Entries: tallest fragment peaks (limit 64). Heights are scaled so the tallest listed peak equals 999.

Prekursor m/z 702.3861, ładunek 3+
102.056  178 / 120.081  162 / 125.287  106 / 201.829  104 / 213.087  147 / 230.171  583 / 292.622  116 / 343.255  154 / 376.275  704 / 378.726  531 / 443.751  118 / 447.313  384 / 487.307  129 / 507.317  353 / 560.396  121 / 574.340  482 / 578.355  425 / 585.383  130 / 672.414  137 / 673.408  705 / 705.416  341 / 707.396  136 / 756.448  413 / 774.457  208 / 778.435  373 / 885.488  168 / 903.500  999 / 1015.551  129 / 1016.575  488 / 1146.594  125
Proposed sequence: (tmt)-LLESVEDMLGNDIAK(tmt)
ID confidence: high, 99%
Chemical formula: C86[13C]8H159N19[15N]2O30S
Error: -6.0 ppm
Matched intensity: 29%
Bonds covered: 8 of 14
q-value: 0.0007
Protein match: EH domain-containing protein 1a isoform X1 (ehd1a, A0AC58H618)
Neutral mass: 2104.136 Da
Fragment assignments: 376.275 y1; 230.171 whole tag; 447.313 y2; 102.056 imm(E); 343.255 b1; 672.414 b4; 585.383 b3; 1015.551 b7; 1146.594 b8; 560.396 y3

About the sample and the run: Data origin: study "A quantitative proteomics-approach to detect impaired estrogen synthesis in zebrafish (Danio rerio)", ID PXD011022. The sample derives from Danio rerio. Sample details: material: liver; time: 21 days exposure. The sample was digested using trypsin. The mass spectrometer used for acquisition was Q Exactive.